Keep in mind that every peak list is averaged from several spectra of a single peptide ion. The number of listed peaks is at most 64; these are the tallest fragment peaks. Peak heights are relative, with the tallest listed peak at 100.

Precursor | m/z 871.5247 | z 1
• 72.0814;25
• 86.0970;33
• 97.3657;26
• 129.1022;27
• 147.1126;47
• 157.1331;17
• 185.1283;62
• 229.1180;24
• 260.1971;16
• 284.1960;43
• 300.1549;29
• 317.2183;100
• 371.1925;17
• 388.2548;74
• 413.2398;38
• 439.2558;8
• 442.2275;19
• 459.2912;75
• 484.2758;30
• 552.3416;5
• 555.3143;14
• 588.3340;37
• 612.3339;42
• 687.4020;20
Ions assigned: 317.22 y3; 459.29 y5; 388.25 y4; 185.13 b2; 147.11 y1; 284.20 b3; 612.33 b7; 413.24 b4; 588.33 y6; 86.10 imm(L/I); 484.28 b5; 300.15 int(VEA); 129.10 y1-H2O; 72.08 imm(V); 229.12 int(VE); 687.40 y7; 371.19 int(VEAA); 157.13 a2; 260.20 y2; 555.31 b6
Candidate: AIVEAAGLK [99%]
Modifications: none
Calculated mass: 870.5175 Da
Matched intensity: 93%
Cleavages seen: 7 of 8
Taxon: Escherichia coli
Order not shown by the fragments: A1-I2

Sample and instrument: Sampled organism(s): Escherichia coli. Fragmentation type: HCD.